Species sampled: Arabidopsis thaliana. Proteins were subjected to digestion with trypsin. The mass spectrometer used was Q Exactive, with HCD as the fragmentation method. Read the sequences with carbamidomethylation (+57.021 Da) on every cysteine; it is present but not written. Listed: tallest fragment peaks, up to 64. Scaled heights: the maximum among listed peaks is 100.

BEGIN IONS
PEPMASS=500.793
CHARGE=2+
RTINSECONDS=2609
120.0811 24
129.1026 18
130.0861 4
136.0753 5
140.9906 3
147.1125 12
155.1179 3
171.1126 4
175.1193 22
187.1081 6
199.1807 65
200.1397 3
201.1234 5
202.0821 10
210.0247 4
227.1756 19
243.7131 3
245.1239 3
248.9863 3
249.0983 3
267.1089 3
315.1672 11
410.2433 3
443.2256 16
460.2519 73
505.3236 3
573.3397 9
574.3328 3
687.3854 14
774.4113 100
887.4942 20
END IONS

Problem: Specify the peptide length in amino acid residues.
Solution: Residues: 9.

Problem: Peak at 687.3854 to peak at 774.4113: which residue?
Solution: Observed 87.0259, residue mass 87.0320, matched to serine (S).

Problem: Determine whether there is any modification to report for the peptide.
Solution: No, none.

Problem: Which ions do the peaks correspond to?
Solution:
y1: 175.1193
y4: 460.2519
y5: 573.3397
y6: 687.3854
y7: 774.4113
y8: 887.4942
b2: 227.1756
y2-NH3: 245.1239
y4-NH3: 443.2256
b4-H2O: 410.2433
a2: 199.1807
LS internal: 201.1234
SN internal: 202.0821
LSN internal: 315.1672

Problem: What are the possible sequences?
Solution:
1. ILSNIPTSR - confident

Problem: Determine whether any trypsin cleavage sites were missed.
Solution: Zero missed sites.

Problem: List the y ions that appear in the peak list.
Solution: y1, y4, y5, y6, y7 and y8.

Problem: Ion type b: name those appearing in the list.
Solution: b2.

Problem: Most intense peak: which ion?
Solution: Ion: y7. m/z: 774.4113. Corresponds to the last 7 residues (SNIPTSR), charge 1+.